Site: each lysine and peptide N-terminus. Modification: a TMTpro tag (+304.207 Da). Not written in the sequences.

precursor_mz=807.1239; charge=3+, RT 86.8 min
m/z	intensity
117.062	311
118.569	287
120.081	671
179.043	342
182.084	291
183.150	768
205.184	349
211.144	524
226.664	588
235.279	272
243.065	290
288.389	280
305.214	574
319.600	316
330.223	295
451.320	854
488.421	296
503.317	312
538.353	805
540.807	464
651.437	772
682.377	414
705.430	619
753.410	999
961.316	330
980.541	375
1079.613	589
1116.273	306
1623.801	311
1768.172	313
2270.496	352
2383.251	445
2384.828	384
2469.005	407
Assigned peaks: 305.21 is cleaved tag; 451.32 is y1+; 538.35 is y2+; 651.44 is y3+; 682.38 is b3+; 753.41 is b4+; 980.54 is b6+; 1079.61 is b7+
Peptide call: VYDALNVLMAM(ox)NIISK (toss-up, 55%); alternatively VYDALNVLM(ox)AMNIISK (long shot, 30%)
The site of the modification is ambiguous.
Neutral mass: 2418.350 Da

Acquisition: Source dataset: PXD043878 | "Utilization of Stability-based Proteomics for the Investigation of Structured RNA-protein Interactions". Sample: Homo sapiens. Sample conditions: strain: LNCaP; material: nuclear lysate. The proteins were cleaved with trypsin. These are HCD spectra acquired on Orbitrap Exploris 480.